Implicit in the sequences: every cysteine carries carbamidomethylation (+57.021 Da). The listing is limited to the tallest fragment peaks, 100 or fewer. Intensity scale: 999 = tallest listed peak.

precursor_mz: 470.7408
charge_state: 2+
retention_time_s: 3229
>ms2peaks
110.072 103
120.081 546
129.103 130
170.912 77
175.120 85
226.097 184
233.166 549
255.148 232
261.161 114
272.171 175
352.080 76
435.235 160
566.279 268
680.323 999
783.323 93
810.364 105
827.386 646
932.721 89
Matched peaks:
y1 +R	175.120
y2 +P	272.171
y3 +Y	435.235
y4 +M	566.279
y5 +N	680.323
y6 +F	827.386
b2 +IF	261.161
y2-NH3	255.148
y6-NH3	810.364
a2	233.166
immonium F	120.081
Sequence: IFNMYPR, near certain
Chemical formula: C44H65N11O10S
Calculated mass: 939.4637 Da
Intensity explained: 84%
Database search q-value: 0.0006
Residues whose order the peaks leave open: none

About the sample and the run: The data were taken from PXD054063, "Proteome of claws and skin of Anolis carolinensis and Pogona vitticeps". The study's record names Anolis carolinensis and Pogona vitticeps. Tissue lysed in urea/thiourea/CHAPSO/DTT at 70 °C, homogenized, reduced, alkylated, SP3 bead cleanup, trypsin/LysC digestion, SPE; nano-LC Ultimate 3000 with Orbitrap Exploris 480 and FAIMS. Cleaved with trypsin. Instrument and fragmentation method: Orbitrap Exploris 480, HCD.